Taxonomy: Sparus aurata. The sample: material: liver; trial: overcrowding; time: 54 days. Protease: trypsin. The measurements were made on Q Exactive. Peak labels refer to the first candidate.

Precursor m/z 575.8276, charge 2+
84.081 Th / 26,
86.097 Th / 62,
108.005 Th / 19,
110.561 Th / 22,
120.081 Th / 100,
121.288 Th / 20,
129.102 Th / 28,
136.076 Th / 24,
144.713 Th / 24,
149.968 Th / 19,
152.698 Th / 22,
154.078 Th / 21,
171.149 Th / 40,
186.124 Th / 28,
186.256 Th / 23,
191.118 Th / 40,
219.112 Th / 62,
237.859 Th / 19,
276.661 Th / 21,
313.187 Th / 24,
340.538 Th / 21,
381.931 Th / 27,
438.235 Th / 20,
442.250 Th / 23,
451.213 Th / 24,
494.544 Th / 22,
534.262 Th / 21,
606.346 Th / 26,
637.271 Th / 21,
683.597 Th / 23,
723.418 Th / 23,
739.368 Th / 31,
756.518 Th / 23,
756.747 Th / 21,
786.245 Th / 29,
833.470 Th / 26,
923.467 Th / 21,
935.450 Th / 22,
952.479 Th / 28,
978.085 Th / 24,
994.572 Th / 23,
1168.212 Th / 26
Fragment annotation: y6 at 606.346; y8 at 833.470; b2 at 219.112; y1-H2O at 129.102; a2 at 191.118; Imm-K-NH3 at 84.081; Imm-L/I at 86.097; Imm-F at 120.081
Rank 1: FAVNITTASVK (90%)
Modified residues: none; Molecular formula: C52H87N13O16; Monoisotopic mass: 1149.6394 Da; Precursor error: +1.1 ppm; Intensity explained: 32%; Backbone bonds with an ion: 3 of 10; Protein match: GCN1 activator of EIF2AK4 (GCN1, A0A671VTA2); Observed mass: 1149.641 Da